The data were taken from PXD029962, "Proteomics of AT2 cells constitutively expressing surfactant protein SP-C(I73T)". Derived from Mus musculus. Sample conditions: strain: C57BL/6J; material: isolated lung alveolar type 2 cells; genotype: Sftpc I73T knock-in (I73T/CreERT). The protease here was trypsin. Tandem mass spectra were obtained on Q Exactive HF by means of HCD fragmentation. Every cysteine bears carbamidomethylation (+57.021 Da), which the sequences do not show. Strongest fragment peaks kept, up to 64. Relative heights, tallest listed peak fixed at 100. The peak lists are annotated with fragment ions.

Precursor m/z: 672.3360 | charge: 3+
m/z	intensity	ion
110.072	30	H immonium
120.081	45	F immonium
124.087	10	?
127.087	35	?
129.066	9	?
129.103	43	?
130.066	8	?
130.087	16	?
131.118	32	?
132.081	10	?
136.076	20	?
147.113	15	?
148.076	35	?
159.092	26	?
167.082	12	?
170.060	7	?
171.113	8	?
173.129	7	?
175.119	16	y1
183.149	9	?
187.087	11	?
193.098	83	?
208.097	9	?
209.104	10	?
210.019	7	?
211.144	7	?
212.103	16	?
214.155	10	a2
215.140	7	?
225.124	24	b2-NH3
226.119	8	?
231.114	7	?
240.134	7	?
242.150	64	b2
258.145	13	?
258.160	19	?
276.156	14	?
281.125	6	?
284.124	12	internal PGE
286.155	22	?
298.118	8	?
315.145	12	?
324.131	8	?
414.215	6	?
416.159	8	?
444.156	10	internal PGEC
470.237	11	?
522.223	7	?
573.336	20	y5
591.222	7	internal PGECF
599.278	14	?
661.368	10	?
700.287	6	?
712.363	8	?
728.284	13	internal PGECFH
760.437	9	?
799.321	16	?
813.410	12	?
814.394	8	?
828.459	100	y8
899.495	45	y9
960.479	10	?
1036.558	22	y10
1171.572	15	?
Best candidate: IQFPGECFHAPSAPITSR (confidence 90%)
Chemical formula: C90H135N25O26S | Calculated mass: 2013.9731 Da | Precursor mass error: +6.5 ppm | Bond coverage: 6 of 17 | Protein: Cilia- and flagella-associated protein 276 (Cfap276, Q9DAD0) | Protein positions: 107-124 | Organism: Mus musculus | Observed mass: 2013.986 Da